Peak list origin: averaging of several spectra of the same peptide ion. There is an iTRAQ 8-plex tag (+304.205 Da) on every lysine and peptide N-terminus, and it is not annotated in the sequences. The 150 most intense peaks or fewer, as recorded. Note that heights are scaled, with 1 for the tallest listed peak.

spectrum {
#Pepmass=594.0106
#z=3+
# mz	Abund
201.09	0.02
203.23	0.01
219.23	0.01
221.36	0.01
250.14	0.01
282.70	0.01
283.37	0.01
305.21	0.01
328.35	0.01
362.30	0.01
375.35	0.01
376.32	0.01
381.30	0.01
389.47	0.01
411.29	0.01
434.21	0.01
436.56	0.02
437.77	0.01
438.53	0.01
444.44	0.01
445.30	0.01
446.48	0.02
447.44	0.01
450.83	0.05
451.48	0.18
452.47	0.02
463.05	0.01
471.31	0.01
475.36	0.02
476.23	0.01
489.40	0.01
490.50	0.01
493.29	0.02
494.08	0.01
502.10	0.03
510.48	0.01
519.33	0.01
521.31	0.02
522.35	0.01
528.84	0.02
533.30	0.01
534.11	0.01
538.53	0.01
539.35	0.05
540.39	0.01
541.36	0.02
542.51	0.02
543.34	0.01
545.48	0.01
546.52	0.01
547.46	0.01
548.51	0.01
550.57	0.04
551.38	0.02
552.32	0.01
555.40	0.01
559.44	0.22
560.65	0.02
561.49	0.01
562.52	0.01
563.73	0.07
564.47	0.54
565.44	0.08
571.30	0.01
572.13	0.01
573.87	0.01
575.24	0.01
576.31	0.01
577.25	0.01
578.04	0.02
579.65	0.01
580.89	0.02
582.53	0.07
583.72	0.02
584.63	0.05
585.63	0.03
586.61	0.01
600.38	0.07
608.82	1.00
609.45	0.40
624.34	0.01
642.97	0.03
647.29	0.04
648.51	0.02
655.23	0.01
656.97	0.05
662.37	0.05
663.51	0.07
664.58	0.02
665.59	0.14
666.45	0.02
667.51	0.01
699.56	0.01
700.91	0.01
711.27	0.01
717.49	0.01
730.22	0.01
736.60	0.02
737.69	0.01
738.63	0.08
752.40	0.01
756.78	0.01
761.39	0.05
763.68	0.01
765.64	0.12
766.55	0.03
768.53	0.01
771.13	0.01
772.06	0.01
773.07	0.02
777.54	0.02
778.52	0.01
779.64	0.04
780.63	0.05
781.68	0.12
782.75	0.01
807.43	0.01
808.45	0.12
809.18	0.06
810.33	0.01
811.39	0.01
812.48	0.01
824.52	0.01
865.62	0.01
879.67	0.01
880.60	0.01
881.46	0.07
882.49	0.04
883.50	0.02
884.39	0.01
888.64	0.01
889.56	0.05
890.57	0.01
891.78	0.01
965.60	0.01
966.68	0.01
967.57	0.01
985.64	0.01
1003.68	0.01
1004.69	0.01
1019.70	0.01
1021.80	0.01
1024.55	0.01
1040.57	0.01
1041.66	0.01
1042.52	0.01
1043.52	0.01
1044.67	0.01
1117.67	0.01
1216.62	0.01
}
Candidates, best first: {"GNADVQNNVLK": "99%"}
Monoisotopic mass: 1779.0100 Da
Explained intensity: 47%
Ion assignments:
| m/z | ion |
|---|---|
| 451.48 | y1 |
| 452.47 | y1 isotope |
| 493.29 | b7-H2O++ |
| 559.44 | b8++ |
| 564.47 | y2 |
| 565.44 | y2 isotope |
| 608.82 | b9++ |
| 662.37 | b4 |
| 663.51 | y3 |
| 664.58 | y3 isotope |
| 665.59 | b10++ |
| 761.39 | b5 |
| 889.56 | b6 |
| 890.57 | b6 isotope |

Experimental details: The biological source of the sample is Arabidopsis thaliana. The data were collected using CID fragmentation. Fragments were measured at unit resolution, so match them within 0.5 m/z.